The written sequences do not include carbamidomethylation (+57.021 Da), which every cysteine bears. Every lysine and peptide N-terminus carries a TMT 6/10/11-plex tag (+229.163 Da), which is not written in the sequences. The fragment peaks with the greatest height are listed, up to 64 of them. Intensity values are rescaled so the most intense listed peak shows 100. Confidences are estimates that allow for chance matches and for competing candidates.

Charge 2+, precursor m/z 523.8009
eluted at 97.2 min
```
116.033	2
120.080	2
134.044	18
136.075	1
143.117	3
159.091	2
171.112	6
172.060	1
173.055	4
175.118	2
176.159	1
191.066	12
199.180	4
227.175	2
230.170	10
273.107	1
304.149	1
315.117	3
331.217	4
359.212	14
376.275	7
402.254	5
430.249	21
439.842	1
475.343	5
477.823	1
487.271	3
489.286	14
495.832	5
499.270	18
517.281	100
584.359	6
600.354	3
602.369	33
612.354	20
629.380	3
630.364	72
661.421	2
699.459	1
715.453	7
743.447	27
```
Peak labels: 134.044 is y1; 191.066 is y2; 304.149 is y3; 359.212 is b1; 430.249 is b2; 517.281 is b3; 630.364 is b4; 743.447 is b5; 116.033 is y1-18; 173.055 is y2-18; 499.270 is b3-18; 612.354 is b4-18; 331.217 is a1; 402.254 is a2; 489.286 is a3; 602.369 is a4; 715.453 is a5; 143.117 is internal LG-28; 171.112 is internal LG; 199.180 is internal IL-28; 227.175 is internal IL; 230.170 is intact tag
Match: EASILLGD - firm, 99%
Mass error: +1.4 ppm
Bonds covered: 7 of 7
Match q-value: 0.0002
Protein match: Exosome complex component RRP41 (EXOSC4, Q9NPD3)
Protein's organism: Homo sapiens
Precursor neutral mass: 1045.587 Da
Residues whose order the peaks leave open: none

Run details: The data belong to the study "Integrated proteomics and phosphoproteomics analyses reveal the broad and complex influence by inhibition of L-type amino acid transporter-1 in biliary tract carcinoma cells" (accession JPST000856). Sample organism: Homo sapiens. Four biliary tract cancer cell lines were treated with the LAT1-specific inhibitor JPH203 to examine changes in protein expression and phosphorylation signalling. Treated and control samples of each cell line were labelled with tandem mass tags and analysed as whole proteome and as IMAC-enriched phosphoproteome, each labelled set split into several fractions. Recorded for this sample: strain: KKU-100; material: biliary tract cancer cells; extract: whole proteome. Proteins were subjected to digestion with trypsin. The instrument used was Q Exactive.